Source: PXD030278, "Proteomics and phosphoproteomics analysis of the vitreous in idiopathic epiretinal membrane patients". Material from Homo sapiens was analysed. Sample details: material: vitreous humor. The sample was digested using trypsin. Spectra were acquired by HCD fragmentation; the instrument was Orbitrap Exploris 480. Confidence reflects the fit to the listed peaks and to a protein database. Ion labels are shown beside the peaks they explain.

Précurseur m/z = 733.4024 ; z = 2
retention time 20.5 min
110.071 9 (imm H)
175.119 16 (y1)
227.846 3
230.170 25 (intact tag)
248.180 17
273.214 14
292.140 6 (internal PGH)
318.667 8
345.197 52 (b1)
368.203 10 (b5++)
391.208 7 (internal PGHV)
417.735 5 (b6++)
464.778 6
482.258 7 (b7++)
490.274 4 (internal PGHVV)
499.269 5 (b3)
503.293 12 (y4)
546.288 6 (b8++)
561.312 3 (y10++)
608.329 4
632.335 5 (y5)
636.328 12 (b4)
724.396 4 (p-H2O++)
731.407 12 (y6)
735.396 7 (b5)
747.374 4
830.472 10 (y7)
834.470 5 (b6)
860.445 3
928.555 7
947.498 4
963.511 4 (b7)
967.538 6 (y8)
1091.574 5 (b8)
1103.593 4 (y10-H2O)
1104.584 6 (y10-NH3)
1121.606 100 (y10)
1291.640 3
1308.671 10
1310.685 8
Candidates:
  [TMT6plex]-DPGHVVEQLSR (confidence 99%)
PTMs: a TMT 6/10/11-plex tag on the N-terminus
Bond coverage: 8 of 10
Organism: Homo sapiens